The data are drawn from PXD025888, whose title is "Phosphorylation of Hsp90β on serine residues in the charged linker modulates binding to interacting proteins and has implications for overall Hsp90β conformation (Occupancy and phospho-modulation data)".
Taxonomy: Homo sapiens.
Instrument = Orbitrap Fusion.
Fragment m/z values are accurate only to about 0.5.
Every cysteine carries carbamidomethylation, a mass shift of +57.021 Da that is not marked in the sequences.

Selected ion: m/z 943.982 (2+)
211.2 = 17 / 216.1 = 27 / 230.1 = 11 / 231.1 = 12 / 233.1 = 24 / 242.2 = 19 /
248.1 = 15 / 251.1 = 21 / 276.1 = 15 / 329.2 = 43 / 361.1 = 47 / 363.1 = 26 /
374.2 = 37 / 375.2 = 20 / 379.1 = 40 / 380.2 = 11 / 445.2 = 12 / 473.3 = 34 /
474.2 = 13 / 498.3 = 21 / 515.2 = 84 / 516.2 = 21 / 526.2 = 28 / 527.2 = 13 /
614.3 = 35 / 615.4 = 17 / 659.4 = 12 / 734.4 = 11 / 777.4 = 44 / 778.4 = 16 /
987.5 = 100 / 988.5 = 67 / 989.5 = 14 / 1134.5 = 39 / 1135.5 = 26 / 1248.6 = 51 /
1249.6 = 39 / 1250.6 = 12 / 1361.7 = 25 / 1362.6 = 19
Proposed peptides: {"YSQFINFPIYVWSSK[Label:13C(6)15N(2)]": "almost certain"}
Mods: a heavy SILAC label on K15
Chemical formula: C87[13C]6H127N17[15N]2O23
Calculated monoisotopic mass: 1885.9494 Da
Protein: Endoplasmin (HSP90B1, P14625)
Position in protein: 271-285
Organism: Homo sapiens
Measured neutral mass: 1885.949 Da
Residues whose order the peaks leave open: Y1-S2, P8-I9, S14-K15
Ions assigned:
211.2 = 17 <unassigned> / 216.1 = 27 <unassigned> / 230.1 = 11 <unassigned> / 231.1 = 12 <unassigned> / 233.1 = 24 <b_2-H2O> / 242.2 = 19 <y_2> /
248.1 = 15 <unassigned> / 251.1 = 21 <b_2> / 276.1 = 15 <unassigned> / 329.2 = 43 <y_3> / 361.1 = 47 <b_3-H2O> / 363.1 = 26 <unassigned> /
374.2 = 37 <unassigned> / 375.2 = 20 <unassigned> / 379.1 = 40 <b_3> / 380.2 = 11 <b_3 iso1> / 445.2 = 12 <unassigned> / 473.3 = 34 <unassigned> /
474.2 = 13 <unassigned> / 498.3 = 21 <a_4 or y_4-NH3> / 515.2 = 84 <y_4> / 516.2 = 21 <y_4 iso1> / 526.2 = 28 <b_4> / 527.2 = 13 <b_4 iso1> /
614.3 = 35 <y_5> / 615.4 = 17 <y_5 iso1> / 659.4 = 12 <unassigned> / 734.4 = 11 <unassigned> / 777.4 = 44 <y_6> / 778.4 = 16 <y_6 iso1> /
987.5 = 100 <y_8> / 988.5 = 67 <y_8 iso1> / 989.5 = 14 <unassigned> / 1134.5 = 39 <y_9> / 1135.5 = 26 <y_9 iso1> / 1248.6 = 51 <y_10> /
1249.6 = 39 <y_10 iso1> / 1250.6 = 12 <unassigned> / 1361.7 = 25 <y_11> / 1362.6 = 19 <y_11 iso1>